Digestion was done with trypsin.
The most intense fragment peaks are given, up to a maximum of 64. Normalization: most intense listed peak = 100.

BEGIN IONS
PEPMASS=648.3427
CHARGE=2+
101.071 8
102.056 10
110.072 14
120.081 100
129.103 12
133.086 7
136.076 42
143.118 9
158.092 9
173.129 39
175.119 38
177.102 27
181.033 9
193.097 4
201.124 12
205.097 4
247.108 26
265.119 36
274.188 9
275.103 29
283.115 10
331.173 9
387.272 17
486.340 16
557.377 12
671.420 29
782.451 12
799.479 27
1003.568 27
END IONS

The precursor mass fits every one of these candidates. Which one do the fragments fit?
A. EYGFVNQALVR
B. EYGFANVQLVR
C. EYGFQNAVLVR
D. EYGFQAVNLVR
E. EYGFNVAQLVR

EYGFQNAVLVR, option C.

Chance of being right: 99%
Ion assignments: {"Q immonium": 101.071, "a1": 102.056, "F immonium": 120.081, "Y immonium": 136.076, "y1-NH3": 158.092, "y1": 175.119, "int(GF-CO)": 177.102, "int(GF)": 205.097, "a2": 265.119, "y2": 274.188, "b2-H2O": 275.103, "y3": 387.272, "y4": 486.340, "y5": 557.377, "y6": 671.420, "y7-NH3": 782.451, "y7": 799.479, "y9": 1003.568}